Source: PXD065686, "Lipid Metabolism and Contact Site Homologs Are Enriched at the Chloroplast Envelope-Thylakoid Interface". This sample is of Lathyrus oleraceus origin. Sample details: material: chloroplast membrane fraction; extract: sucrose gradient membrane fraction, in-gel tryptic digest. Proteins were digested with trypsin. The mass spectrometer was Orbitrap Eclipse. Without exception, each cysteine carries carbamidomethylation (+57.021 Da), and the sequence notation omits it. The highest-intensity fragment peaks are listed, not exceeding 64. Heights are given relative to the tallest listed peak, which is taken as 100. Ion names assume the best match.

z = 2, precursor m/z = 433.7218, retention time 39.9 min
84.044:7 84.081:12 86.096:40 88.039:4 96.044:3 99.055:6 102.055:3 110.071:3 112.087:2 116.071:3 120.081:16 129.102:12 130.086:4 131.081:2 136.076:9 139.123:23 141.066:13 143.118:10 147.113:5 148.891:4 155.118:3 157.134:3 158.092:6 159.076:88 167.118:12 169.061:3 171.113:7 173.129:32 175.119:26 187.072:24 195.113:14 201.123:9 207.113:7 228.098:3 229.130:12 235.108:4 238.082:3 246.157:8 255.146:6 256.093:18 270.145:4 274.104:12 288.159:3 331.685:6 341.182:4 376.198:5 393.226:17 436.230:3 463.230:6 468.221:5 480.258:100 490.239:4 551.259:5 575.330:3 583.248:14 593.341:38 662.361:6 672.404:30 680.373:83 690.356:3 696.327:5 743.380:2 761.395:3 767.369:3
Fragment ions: y1 +R = 175.119, y2 +A = 246.157, y3 +F = 393.226, y4 +S = 480.258, y5 +L = 593.341, y6 +S = 680.373, b2 +DA = 187.072, b3 +S = 274.104, y1-NH3 = 158.092, y2-NH3 = 229.130, y3-NH3 = 376.198, y4-NH3 = 463.230, y5-H2O = 575.330, y6-H2O = 662.361, y6-H2O^2 = 331.685, b2-H2O = 169.061, b3-H2O = 256.093, a1 = 88.039, a2 = 159.076, int(SL-CO) = 173.129, int(SL) = 201.123, int(SF-CO) = 207.113, int(SF) = 235.108, int(SLS-H2O) = 270.145, int(SLS) = 288.159, imm. L/I = 86.096, imm. R-NH3 = 112.087, imm. F = 120.081
Sequence: DASLSFAR
How sure: near certain, 99%
Molecular formula: C37H59N11O13
Calculated mass: 865.4294 Da
Precursor mass error: -0.4 ppm
Intensity explained: 70%
Backbone bonds with an ion: 6 of 7
From protein: RanBP2-type domain-containing protein (KIW84_010815, A0A9D4YPF3)
Taxon: Pisum sativum
Order not shown by the fragments: D1-A2